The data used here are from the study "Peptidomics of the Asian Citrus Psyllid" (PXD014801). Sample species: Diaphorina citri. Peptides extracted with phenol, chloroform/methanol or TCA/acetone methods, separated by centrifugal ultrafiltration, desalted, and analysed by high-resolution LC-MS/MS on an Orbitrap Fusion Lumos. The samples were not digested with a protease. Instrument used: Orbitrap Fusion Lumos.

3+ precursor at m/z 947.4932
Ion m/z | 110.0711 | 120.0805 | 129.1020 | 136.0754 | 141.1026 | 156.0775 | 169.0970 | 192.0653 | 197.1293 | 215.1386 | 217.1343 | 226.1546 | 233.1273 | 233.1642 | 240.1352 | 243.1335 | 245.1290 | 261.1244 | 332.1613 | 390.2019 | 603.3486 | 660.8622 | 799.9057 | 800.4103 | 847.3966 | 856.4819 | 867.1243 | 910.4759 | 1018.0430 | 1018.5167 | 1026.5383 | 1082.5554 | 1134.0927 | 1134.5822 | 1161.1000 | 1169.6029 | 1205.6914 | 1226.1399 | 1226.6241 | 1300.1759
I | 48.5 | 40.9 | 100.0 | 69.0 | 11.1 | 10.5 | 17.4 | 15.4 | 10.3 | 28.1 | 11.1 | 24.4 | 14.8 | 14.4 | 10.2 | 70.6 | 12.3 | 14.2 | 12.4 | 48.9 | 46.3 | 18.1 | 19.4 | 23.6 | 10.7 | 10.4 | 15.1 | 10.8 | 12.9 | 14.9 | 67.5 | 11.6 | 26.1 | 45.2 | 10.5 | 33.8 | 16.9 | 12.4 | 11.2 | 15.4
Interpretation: LEFLASQPKIDYDDKGFPLGQRRF, probable, 90%
Intensity explained: 58%
Backbone bonds with an ion: 8 of 23
Precursor neutral mass: 2839.458 Da
Ion assignments: 120.0805 [immonium F]; 136.0754 [immonium Y]; 215.1386 [a2]; 217.1343 [FP-CO internal]; 226.1546 [PK internal]; 243.1335 [b2]; 245.1290 [FP internal]; 390.2019 [b3]; 603.3486 [y10 2+]; 660.8622 [y11 2+]; 799.9057 [y13 2+]; 800.4103 [y13 2+ isotope]; 856.4819 [y7-NH3]; 1026.5383 [y17 2+]; 1134.0927 [y19 2+]; 1161.1000 [y20-NH3 2+]; 1169.6029 [y20 2+]; 1205.6914 [y10]; 1226.1399 [y21 2+]